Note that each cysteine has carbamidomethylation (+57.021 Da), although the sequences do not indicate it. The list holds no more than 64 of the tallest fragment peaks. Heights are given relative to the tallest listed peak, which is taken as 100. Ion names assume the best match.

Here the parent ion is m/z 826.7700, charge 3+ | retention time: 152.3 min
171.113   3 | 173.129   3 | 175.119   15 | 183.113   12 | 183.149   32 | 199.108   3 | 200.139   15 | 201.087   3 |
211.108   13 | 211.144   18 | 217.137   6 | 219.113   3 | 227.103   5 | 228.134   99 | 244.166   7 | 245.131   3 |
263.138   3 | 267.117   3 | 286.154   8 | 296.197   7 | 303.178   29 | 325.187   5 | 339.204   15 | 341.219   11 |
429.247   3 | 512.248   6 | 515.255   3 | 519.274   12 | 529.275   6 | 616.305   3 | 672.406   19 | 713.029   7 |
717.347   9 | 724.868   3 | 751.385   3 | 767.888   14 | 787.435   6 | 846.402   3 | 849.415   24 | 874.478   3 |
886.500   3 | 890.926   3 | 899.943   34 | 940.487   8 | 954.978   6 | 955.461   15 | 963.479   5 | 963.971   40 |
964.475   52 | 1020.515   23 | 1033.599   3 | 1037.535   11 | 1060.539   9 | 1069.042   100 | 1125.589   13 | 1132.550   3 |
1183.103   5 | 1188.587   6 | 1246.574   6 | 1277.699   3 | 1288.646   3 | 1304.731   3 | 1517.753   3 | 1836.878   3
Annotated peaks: y1 = 175.119, int. LP-CO = 183.149, int. PE-CO = 199.108, a2 = 200.139, b2-NH3 = 211.108, int. LP = 211.144, int. PE = 227.103, b2 = 228.134, y2-NH3 = 286.154, y2 = 303.178, int. NLP = 325.187, int. PIQ = 339.204, b3 = 341.219, y4-NH3 = 512.248, y4 = 529.275, y5 = 616.305, y18^3 = 713.029, y6 = 717.347, y13^2 = 767.888, y7 = 846.402, y14^2 = 849.415, y15-H2O^2 = 890.926, y15^2 = 899.943, y16-H2O^2 = 954.978, y16-NH3^2 = 955.461, y16^2 = 963.971, y16^2 isotope = 964.475, y17^2 = 1020.515, y18-NH3^2 = 1060.539, y18^2 = 1069.042, y19^2 = 1125.589, y9-NH3 = 1132.550, y10-NH3 = 1246.574, y13-NH3 = 1517.753
Top hit: INLPIQTYSALNFRETSPEQR picked at isotope +1, probability 0.90
PTMs: none
Elemental formula: C109H173N31O35
Explained intensity: 80%
Neutral mass: 2477.288 Da (M+1 peak)
Order taken from the database: I1-N2, S9-R14, P18-E19

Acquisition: The specimen is from Homo sapiens. Sample details: material: colon mucosa biopsy (sigmoid); clinical group: ulcerative colitis (non-inflamed tissue); method: nanoLC C18, Q Exactive Plus, positive DDA, label-free. Digest: trypsin. The data were collected using HCD fragmentation.